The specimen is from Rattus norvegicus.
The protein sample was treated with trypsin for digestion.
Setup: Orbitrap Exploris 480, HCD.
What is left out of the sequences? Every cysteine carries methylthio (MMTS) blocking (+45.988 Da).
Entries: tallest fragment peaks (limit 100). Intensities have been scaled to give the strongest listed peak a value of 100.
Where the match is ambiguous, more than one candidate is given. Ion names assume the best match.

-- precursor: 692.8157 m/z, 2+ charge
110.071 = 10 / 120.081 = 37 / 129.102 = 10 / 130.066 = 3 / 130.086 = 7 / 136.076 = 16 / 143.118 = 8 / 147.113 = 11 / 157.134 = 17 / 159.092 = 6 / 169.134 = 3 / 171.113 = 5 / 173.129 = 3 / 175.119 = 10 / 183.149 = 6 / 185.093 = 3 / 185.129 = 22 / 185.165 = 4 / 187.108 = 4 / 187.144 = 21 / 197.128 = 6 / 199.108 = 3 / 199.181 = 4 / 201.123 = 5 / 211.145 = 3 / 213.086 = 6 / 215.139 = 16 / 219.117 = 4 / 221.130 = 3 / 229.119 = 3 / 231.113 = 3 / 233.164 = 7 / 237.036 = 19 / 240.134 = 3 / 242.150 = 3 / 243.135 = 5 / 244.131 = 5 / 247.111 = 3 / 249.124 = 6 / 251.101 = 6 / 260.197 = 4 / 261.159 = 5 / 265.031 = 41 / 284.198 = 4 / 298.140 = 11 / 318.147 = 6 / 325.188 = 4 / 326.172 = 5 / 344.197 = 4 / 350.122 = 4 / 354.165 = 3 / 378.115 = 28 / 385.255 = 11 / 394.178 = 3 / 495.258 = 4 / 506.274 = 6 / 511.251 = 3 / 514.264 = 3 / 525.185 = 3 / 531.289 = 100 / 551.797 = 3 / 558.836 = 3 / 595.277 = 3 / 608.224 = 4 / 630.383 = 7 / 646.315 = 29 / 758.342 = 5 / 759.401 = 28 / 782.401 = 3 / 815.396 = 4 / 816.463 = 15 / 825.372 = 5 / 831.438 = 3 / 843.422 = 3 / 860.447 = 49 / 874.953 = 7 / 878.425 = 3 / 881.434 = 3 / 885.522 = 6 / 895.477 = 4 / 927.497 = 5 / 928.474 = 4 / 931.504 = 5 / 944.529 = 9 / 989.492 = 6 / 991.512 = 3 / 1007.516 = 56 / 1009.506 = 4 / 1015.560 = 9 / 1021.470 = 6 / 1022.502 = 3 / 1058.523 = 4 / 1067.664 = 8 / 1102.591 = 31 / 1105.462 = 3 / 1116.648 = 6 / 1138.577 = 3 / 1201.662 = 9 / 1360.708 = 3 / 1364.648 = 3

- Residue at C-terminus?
  The residue is arginine (R).

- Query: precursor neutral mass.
  By the relation M = (m/z − 1.00728) × 2, M is 1383.617 Da.

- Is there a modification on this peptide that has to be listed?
  Modifications to report: none.

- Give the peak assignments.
  y1 = 175.12 | y5 = 531.29 | y6 = 646.32 | y7 = 759.40 | y8 = 860.45 | y9 = 1007.52 | b2 = 265.03 | b3 = 378.12 | b4 = 525.19 | y5-NH3 = 514.26 | y8-NH3 = 843.42 | y9-H2O++ = 495.26 | y10-H2O = 1102.59 | y10-H2O++ = 551.80 | b5-H2O = 608.22 | a2 = 237.04 | a3 = 350.12 | int PS = 185.09 | int TI-CO = 187.14 | int TI-H2O = 197.13 | int ID-CO = 201.12 | int DP = 213.09 | int TI = 215.14 | int FT-CO = 221.13 | int ID = 229.12 | int FT-H2O = 231.11 | int IF-CO = 233.16 | int FT = 249.12 | int IF = 261.16 | int IDP = 326.17 | Imm-F = 120.08

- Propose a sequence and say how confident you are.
  DCIFTIDPSTAR 0.99
Probable second peptide in the scan: ALVSAQWVAEALK, charge 2, m/z 693.40; its peaks: y1 = 147.11 | b2 = 185.13 | y2 = 260.20 | b3 = 284.20 | y6 = 630.38 | y7 = 816.46 | y9 = 1015.56 | y11 = 1201.66